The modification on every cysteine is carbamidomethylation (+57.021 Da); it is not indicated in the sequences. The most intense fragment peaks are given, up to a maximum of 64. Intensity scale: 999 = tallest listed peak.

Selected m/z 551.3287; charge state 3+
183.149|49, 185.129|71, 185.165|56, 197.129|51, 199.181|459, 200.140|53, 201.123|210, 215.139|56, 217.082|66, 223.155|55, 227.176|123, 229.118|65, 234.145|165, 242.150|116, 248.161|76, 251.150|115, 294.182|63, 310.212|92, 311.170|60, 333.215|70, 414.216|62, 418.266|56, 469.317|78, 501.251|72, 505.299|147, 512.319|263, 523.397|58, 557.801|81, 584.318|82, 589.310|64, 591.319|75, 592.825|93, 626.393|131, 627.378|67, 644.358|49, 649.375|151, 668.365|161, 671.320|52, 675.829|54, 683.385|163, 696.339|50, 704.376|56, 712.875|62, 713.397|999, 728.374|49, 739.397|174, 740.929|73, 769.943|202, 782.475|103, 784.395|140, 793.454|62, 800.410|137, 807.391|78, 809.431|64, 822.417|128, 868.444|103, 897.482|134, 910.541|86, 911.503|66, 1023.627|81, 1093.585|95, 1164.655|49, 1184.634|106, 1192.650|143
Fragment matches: y2 at 234.145, y3 at 333.215, y6 at 626.393, y7 at 782.475, y10 at 1184.634, y10++ at 592.825, y11++ at 649.375, y13++ at 713.397, y14++ at 769.943, b2 at 227.176, y10-NH3++ at 584.318, a2 at 199.181, int LGA at 242.150, int PPV at 294.182
Best candidate: LLGALCLQ[Deamidated]RPPVVSK
Posterior probability: 0.99
Modified residues: deamidation on Q8 | Calculated mass: 1650.9491 Da | Mass error: +9.2 ppm | Explained intensity: 39% | Cleavages seen: 8 of 14 | Measured neutral mass: 1650.964 Da

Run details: Biological source: Homo sapiens. Sample conditions: run type: fraction series; material: cell lysate tryptic digest; method: 2D SCX-RP UHPLC-MS/MS, long gradients; fraction: SCX 100 mM salt step. The proteins had been digested by trypsin. Tandem mass spectra were obtained by HCD.